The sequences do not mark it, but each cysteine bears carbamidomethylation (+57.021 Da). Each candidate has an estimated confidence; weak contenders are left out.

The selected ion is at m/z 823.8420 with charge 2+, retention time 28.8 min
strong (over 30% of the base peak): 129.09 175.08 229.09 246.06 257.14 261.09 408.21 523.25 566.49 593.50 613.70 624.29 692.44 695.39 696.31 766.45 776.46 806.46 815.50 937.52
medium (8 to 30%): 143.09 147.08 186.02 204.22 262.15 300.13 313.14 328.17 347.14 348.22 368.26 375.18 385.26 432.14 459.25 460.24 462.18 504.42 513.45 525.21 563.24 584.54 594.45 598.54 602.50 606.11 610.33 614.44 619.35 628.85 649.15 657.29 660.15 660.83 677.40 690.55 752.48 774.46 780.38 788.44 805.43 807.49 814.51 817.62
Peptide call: MNTDTM[+15.9949]NGAATDFGGK (secure, 99%)
Modifications: oxidation on M6
Elemental formula: C65H103N19O27S2
Monoisotopic mass: 1645.6712 Da
Error: -1.1 ppm
Explained intensity: 43%
Measured neutral mass: 1645.669 Da
Order taken from the database: M1-N2, N7-G8
Peak labels: 147.08 y1 | 204.22 y2 | 261.09 y3 | 408.21 y4 | 523.25 y5 | 624.29 y6 | 695.39 y7 | 766.45 y8 | 937.52 y10 | 593.50 y12^2+ | 246.06 b2 | 347.14 b3 | 462.18 b4 | 563.24 b5 | 129.09 y1-H2O | 186.02 y2-H2O | 805.43 y9-H2O | 229.09 b2-NH3 | 696.31 y7 iso1

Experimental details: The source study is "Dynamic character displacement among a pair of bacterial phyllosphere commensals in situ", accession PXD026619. Organisms in this study: Rhizobium sp. Leaf68 and Sphingomonas sp. Leaf257. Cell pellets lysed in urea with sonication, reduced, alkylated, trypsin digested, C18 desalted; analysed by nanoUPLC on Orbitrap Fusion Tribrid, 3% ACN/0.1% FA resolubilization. enzyme=trypsin. Fragmentation was carried out by HCD, with Orbitrap Fusion as the instrument. Low-resolution MS/MS; allow 0.5 m/z on fragment masses.